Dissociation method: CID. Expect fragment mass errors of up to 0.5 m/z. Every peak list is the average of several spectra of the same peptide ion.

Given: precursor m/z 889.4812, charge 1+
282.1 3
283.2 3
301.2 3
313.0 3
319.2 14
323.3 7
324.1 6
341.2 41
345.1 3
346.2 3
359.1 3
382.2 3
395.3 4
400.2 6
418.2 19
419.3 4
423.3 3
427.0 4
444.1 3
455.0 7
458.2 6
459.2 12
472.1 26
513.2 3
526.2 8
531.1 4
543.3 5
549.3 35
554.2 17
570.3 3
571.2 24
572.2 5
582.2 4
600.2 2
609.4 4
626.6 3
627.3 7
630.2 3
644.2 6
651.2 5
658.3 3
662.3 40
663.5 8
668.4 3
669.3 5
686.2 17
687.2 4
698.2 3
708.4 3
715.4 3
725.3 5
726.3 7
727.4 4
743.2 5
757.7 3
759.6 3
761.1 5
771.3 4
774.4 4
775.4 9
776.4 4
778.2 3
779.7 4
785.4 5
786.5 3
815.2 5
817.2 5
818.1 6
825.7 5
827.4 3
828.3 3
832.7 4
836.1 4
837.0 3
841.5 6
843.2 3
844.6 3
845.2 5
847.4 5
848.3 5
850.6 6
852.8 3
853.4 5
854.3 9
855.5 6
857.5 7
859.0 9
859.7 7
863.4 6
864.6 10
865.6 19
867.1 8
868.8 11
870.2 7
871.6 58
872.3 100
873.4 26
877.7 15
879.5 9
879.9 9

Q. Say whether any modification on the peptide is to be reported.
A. No reportable modification.

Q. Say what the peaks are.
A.
- y3, 319.2
- y4, 418.2
- y5, 549.3
- y6, 662.3
- y7, 775.4
- b3, 341.2
- b4, 472.1
- b5, 571.2
- b6, 686.2
- precursor-H2O, 871.6
- y4 isotope, 419.3
- b5 isotope, 572.2
- b6 isotope, 687.2
- y7 isotope, 776.4

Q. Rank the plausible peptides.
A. {"NILMVDGK": "99%"}

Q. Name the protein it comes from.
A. Small ribosomal subunit protein uS7 (rpsG, P02359), residues 28 to 35.

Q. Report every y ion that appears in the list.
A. y3, y4, y5, y6 and y7.

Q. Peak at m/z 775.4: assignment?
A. It is y7 at m/z 775.4: the last 7 residues (ILMVDGK), charge 1+.